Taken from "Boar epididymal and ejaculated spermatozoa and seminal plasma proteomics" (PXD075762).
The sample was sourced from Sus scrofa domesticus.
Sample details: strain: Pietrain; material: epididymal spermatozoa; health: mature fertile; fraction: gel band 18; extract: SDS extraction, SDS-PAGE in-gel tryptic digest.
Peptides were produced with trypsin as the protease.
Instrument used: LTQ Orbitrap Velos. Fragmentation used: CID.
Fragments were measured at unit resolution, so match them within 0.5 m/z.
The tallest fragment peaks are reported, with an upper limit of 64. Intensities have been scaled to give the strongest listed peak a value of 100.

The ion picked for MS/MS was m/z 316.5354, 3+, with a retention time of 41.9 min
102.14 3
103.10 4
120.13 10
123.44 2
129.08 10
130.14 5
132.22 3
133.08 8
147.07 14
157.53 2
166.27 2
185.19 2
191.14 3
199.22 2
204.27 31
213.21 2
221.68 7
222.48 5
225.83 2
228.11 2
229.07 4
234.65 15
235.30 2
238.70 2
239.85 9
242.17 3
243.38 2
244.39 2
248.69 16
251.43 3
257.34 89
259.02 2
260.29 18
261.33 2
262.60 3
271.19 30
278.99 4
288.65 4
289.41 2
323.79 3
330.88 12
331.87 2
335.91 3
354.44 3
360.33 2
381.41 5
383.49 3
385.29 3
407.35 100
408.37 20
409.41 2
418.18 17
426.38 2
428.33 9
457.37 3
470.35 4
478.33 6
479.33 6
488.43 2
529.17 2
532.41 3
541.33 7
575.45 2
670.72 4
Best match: LKDLAFLK [medium, 75%]; else KEIVAFLK [very low, 5%]
Different peptides fit this precursor.
Assignments (first sequence): 120.13 = imm(F), 129.08 = y1-H2O, 147.07 = y1, 204.27 = y3++, 239.85 = y4++, 260.29 = y2, 271.19 = b5++, 407.35 = y3, 408.37 = y3 M+1, 418.18 = y7++, 470.35 = b4, 478.33 = y4, 541.33 = b5